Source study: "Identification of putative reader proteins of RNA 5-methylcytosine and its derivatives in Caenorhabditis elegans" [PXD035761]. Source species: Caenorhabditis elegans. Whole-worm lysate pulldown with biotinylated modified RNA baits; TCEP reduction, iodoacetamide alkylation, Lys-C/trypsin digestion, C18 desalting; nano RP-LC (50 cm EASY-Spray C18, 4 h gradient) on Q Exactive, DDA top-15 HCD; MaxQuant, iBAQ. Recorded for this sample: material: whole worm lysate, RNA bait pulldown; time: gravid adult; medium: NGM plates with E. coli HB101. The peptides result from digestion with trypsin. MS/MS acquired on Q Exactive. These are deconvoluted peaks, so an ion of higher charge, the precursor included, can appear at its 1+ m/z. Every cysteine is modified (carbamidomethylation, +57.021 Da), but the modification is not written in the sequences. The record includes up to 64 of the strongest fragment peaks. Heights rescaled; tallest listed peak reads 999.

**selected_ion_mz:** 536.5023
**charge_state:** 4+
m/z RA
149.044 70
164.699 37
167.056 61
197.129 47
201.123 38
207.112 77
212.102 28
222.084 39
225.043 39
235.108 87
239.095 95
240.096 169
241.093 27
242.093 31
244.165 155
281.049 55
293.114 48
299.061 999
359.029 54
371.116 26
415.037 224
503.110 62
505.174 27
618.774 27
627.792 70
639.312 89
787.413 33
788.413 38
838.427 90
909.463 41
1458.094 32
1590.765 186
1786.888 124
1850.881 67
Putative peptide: YELM(+15.99)PNEERDRVEYQR, low, 60%; something unlisted, low, 40%
Labelled peaks:
1590.765: y12
1850.881: y14
293.114: b2
1786.888: y14-CH4SO